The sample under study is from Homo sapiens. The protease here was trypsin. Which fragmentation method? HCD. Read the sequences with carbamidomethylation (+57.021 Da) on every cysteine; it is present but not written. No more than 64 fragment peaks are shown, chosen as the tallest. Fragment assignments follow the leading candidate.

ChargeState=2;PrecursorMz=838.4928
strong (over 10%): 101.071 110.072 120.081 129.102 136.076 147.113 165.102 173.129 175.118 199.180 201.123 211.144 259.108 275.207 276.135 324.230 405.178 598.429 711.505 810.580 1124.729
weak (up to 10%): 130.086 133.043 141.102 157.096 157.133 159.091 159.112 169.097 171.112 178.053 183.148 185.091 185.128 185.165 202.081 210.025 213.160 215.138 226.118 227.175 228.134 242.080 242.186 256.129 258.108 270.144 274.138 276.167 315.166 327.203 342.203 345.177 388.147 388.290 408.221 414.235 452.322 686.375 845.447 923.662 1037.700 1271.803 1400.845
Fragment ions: 147.113 y1, 275.207 y2, 388.290 y3, 598.429 y5, 711.505 y6, 810.580 y7, 923.662 y8, 1037.700 y9, 1124.729 y10, 1271.803 y11, 1400.845 y12, 276.135 b2, 405.178 b3, 129.102 y1-H2O, 130.086 y1-NH3, 259.108 b2-NH3, 388.147 b3-NH3, 183.148 internal-IP-CO, 185.165 internal-IV-CO, 199.180 internal-LI-CO, 202.081 internal-SN, 211.144 internal-IP, 213.160 internal-IV, 227.175 internal-LI, 228.134 internal-NI, 242.186 internal-IK, 258.108 internal-QE, 315.166 internal-SNI, 327.203 internal-NIV, 414.235 internal-SNIV, 452.322 internal-PLIK, 101.071 imm. Q, 120.081 imm. F
Call: FQEFSNIVIPLIKK (0.99)
Monoisotopic mass: 1674.9709 Da; Bonds covered: 11 of 13; Source protein: Proteasome adapter and scaffold protein ECM29 (ECPAS, Q5VYK3); Neutral mass: 1674.971 Da; Residues whose order the peaks leave open: F1-Q2, P10-L11